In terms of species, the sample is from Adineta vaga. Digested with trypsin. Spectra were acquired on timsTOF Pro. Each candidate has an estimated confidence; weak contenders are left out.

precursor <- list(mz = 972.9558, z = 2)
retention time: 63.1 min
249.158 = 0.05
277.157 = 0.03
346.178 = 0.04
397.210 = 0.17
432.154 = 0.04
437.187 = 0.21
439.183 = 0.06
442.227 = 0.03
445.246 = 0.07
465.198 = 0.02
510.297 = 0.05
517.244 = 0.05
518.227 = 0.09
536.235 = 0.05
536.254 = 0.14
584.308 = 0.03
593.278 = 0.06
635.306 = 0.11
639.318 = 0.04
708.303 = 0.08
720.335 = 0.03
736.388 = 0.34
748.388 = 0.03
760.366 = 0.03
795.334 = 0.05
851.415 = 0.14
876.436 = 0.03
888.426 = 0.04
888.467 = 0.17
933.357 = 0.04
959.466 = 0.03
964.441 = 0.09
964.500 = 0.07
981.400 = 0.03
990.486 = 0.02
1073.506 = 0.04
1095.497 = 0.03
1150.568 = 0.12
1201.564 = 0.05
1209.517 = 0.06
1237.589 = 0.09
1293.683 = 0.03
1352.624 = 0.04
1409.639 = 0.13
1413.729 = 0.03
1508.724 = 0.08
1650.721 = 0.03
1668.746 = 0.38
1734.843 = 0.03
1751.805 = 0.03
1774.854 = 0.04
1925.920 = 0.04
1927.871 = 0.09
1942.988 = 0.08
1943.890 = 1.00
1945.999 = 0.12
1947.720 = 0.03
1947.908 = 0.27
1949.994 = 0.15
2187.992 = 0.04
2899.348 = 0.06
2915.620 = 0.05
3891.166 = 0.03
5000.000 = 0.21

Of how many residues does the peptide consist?
Residues: 17.

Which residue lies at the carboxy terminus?
Lysine, K.

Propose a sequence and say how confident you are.
YIC[+57.0215]VGDSGELDPEIYSK
P(correct): 0.99
Close rivals: none found

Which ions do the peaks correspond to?
249.158	a2
277.157	b2
397.210	y3
432.154	int C[+57.0215]VGD
437.187	b3
510.297	y4
536.254	b4
593.278	b5
708.303	b6
736.388	y6
795.334	b7
851.415	y7
964.441	p-NH3++
964.500	y8
981.400	b9
1150.568	y10
1209.517	b11
1237.589	y11
1352.624	y12
1409.639	y13
1508.724	y14
1650.721	y15-H2O
1668.746	y15

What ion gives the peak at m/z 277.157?
The signal at m/z 277.157 corresponds to b2, namely the first 2 residues (YI), charge 1+.